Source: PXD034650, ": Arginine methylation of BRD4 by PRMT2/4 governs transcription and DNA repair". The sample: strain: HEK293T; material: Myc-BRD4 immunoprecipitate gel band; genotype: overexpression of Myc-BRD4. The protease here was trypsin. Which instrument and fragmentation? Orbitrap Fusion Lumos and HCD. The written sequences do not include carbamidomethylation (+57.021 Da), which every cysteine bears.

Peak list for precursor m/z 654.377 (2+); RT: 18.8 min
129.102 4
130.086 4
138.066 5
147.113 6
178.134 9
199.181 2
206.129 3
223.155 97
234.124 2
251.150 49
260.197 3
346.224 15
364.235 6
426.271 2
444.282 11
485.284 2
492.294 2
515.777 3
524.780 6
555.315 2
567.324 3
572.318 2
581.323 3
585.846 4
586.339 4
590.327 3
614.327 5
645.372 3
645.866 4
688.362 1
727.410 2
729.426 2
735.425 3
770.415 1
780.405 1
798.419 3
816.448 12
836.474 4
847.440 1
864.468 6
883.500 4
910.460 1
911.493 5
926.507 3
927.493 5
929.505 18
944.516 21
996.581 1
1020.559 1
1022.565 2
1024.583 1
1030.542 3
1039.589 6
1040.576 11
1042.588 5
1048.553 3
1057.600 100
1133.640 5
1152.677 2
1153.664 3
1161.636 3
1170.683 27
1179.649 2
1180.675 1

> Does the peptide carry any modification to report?
No modifications to list.

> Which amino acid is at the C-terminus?
Lysine, written K.

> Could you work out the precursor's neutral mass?
The calculation (m/z − 1.00728) × 2 returns 1306.739 Da.

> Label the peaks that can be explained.
y(1) 147.113
y(2) 260.197
y(4) 444.282
y(6) 729.426
y(8) 944.516
y(9) 1057.600
y(10) 1170.683
y(10)^2 585.846
b(2) 251.150
b(3) 364.235
b(4) 492.294
b(6) 735.425
b(7) 864.468
b(9) 1048.553
b(9)^2 524.780
b(10) 1161.636
b(10)^2 581.323
y(1)-18 129.102
y(1)-17 130.086
y(4)-18 426.271
y(5)-18 555.315
y(8)-18 926.507
y(8)-17 927.493
y(9)-18 1039.589
y(9)-17 1040.576
y(10)-18 1152.677
y(10)-17 1153.664
b(3)-18 346.224
b(7)-17 847.440
b(9)-18 1030.542
b(9)-18^2 515.777
b(10)-18^2 572.318
a(2) 223.155
a(7) 836.474
a(9) 1020.559
a(10) 1133.640
prec-18^2 645.372
prec-17^2 645.866
internal IQSR 485.284

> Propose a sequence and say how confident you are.
HIIQSREPSLK
P(correct): 0.99

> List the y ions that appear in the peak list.
y1, y2, y4, y6, y8, y9 and y10.

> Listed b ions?
b2, b3, b4, b6, b7, b9 and b10.

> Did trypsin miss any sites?
1 found, after R6.

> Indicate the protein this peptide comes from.
Bromodomain-containing protein 4 (BRD4, O60885), residues 635 to 645.